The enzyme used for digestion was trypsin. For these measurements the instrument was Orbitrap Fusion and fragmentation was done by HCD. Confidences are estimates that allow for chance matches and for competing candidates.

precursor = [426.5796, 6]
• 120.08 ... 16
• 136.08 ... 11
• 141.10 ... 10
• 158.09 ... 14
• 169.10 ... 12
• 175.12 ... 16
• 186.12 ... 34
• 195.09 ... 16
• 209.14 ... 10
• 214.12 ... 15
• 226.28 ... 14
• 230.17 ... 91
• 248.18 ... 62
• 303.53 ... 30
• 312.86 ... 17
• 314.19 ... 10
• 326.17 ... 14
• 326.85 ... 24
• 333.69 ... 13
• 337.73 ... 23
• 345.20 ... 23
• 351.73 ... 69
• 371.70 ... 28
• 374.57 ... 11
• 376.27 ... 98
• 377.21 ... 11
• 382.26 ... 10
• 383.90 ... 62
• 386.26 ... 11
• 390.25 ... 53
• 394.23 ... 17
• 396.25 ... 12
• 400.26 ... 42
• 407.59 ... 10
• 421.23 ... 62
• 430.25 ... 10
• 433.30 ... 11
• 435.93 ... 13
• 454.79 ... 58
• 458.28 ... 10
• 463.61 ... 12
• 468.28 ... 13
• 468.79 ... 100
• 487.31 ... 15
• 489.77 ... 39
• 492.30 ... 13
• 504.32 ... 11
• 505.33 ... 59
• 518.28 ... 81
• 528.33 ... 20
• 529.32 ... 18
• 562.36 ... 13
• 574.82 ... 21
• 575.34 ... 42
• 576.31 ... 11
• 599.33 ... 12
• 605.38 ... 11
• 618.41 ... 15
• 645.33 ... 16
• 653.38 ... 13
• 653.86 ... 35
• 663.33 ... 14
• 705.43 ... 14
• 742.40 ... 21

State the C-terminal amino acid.
Lysine (K).

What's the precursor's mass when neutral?
The m/z less the proton mass (1.00728), all multiplied by 6, is 2553.434 Da.

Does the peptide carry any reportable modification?
Modified: yes (a TMT 6/10/11-plex tag on the N-terminus, a TMT 6/10/11-plex tag on K2, carbamidomethylation on H15 and a TMT 6/10/11-plex tag on K17).

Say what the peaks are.
376.27 = y1 +K[TMT6plex], 433.30 = y2 +G, 314.19 = y3^2 +H[Carbamidomethyl], 742.40 = y4 +D, 371.70 = y4^2, 421.23 = y5^2 +V, 489.77 = y6^2 +H, 326.85 = y6^3, 518.28 = y7^2 +G, 574.82 = y8^2 +I, 653.86 = y10^2 +GT, 345.20 = b1 +[TMT6plex]-D, 351.73 = b2^2 +K[TMT6plex], 400.26 = b3^2 +P, 468.79 = b4^2 +H, 312.86 = b4^3, 575.34 = b6^2 +VN, 383.90 = b6^3, 653.38 = b8^2 +VG, 435.93 = b8^3, 186.12 = internal-VN-CO, 195.09 = internal-GH, 214.12 = internal-VN, 230.17 = tag ion

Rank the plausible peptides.
[TMT6plex]-DK[TMT6plex]PHVNVGTIGHVDH[Carbamidomethyl]GK[TMT6plex] [90%]

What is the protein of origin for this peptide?
Elongation factor Tu, mitochondrial (TUFM, P49411), residues 57 to 73.

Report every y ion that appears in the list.
y1, y2, y3, y4, y5, y6, y7, y8 and y10.